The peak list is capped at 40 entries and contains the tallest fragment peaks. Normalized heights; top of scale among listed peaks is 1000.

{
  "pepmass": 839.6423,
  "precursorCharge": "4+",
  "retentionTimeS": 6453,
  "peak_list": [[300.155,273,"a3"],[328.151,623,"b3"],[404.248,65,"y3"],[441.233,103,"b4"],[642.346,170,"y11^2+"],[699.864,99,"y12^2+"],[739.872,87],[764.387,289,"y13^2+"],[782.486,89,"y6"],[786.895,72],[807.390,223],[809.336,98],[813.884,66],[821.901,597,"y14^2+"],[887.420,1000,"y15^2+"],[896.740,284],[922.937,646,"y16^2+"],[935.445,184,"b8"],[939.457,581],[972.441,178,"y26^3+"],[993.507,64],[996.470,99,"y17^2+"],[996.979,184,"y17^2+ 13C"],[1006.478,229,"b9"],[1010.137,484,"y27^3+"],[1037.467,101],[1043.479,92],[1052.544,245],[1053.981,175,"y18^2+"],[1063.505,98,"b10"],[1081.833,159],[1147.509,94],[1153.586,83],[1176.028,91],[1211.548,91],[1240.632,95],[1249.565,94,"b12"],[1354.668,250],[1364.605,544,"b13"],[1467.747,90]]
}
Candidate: [Acetyl]-ADVLDLHEAGGEDFAMDEDGDESIHKLKEK (very high)
Chemical formula: C142H219N37O55S
Bonds covered: 15 of 29
Organism: Homo sapiens
Order not shown by the fragments: A1-V3, D5-E8, G11-E12, G20-I24, H25-L27, K28-K30

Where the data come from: The sample is from Homo sapiens. Sample conditions: strain: HEK293T; material: cells. The peptides come from proteins digested with trypsin. Fragmentation was done with HCD.